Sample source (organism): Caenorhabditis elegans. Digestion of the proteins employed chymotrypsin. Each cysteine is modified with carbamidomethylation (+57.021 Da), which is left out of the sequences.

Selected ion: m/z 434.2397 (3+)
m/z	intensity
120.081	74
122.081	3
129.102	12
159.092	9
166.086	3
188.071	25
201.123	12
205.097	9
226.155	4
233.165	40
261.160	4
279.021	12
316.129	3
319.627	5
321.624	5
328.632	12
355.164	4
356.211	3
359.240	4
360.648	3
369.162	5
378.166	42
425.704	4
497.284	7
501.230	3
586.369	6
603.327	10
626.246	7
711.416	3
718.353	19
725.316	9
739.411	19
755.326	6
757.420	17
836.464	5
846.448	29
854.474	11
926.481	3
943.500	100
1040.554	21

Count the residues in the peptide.
The peptide has 10 residues.

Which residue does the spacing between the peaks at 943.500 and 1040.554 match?
gap=97.054; residue=proline (P); residue mass=97.053

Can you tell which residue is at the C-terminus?
Residue: tryptophan (W).

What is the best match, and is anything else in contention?
#1 FLPPKDRIEW (secure)

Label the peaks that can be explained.
205.097	y1+
603.327	y4+
718.353	y5+
846.448	y6+
943.500	y7+
1040.554	y8+
261.160	b2+
316.129	y2-H2O+
926.481	y7-NH3+
233.165	a2+
226.155	int. PK
497.284	int. PKDR
739.411	int. PKDRIE
120.081	imm F
159.092	imm W